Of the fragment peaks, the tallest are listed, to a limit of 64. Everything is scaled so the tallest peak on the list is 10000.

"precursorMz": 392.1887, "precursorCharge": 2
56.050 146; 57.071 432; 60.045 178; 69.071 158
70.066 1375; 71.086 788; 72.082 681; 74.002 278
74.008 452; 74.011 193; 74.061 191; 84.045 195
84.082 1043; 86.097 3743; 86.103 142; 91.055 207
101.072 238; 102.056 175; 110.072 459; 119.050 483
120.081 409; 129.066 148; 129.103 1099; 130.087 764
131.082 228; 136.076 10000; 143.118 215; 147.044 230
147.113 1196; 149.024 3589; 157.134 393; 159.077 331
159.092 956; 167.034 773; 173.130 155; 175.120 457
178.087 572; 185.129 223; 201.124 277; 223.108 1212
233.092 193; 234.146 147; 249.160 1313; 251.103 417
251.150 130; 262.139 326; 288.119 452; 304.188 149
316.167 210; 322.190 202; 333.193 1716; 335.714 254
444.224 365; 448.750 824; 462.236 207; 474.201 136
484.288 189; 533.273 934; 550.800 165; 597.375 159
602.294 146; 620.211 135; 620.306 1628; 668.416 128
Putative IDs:
#1 YSAETGR, 0.99
Modified residues: none; Calculated monoisotopic mass: 782.3559 Da; Precursor mass error: +8.9 ppm; Intensity explained: 40%; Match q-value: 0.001; Species: Mus musculus
Labelled peaks: 60.05: S immonium; 74.06: T immonium; 84.05: E-H2O immonium; 102.06: E immonium; 136.08: Y immonium; 175.12: y(1); 223.11: a(2); 233.09: b(2)-H2O; 251.10: b(2); 316.17: y(3)-NH3; 333.19: y(3); 444.22: y(4)-H2O; 462.24: y(4); 533.27: y(5); 602.29: y(6)-H2O; 620.31: y(6)

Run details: The sample was prepared from Mus musculus. Digestion protease: trypsin. Spectra were recorded on Q Exactive Plus using HCD fragmentation.